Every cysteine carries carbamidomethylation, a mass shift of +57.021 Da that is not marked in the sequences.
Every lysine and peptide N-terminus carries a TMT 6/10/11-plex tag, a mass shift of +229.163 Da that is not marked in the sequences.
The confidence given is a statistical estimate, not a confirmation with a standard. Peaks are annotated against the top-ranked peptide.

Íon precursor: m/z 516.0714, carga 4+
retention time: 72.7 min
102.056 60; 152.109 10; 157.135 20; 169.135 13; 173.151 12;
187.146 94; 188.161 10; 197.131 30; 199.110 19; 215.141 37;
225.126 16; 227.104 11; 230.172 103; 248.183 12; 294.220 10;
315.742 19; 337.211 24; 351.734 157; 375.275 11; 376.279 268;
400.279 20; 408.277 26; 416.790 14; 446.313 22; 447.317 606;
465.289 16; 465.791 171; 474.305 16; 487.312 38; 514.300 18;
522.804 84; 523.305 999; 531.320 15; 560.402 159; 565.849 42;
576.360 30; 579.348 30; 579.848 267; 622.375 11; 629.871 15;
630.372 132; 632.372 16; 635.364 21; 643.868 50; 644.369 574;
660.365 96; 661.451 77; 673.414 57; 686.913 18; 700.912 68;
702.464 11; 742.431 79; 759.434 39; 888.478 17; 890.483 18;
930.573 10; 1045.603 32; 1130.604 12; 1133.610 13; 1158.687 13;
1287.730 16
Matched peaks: y1 376.279 | y2 447.317 | y3 560.402 | y4 661.451 | b1^2+ 294.220 | b2 702.464 | b2^2+ 351.734 | b3^2+ 408.277 | b4 930.573 | b4^2+ 465.791 | b5 1045.603 | b5^2+ 523.305 | b6 1158.687 | b6^2+ 579.848 | b7 1287.730 | b7^2+ 644.369 | b8^2+ 700.912 | b5-18^2+ 514.300 | b7-18^2+ 635.364 | b9-18^2+ 742.431 | int. LT-28 187.146 | int. LT-18 197.131 | int. LT 215.141 | imm. E 102.056 | tag ion 230.172
First choice: KDIDDLELTLAK
Confidence in the match: high
Mods: only the fixed ones
Calculated monoisotopic mass: 2060.2338 Da
Error: +11.0 ppm
Share of listed intensity explained: 80%
Backbone bonds with an ion: 11 of 11
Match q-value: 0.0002
Observed mass: 2060.256 Da
Order not shown by the fragments: none
Probable second peptide in the scan: GLMEVLPEAK (3+, m/z 515.65): b2 400.279 | b3 531.320 | y3 576.360 | b4 660.365 | y4 673.414 | b5 759.434

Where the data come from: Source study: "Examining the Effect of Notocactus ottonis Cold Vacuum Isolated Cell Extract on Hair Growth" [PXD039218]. Conditions of this sample: organism: Mus musculus; material: skin; treatment: vehicle (propylene glycol, ethanol, water); time: 1 week; fraction: 4. The proteins had been digested by trypsin. The fragmentation method was HCD, and the measurements were made on Q Exactive.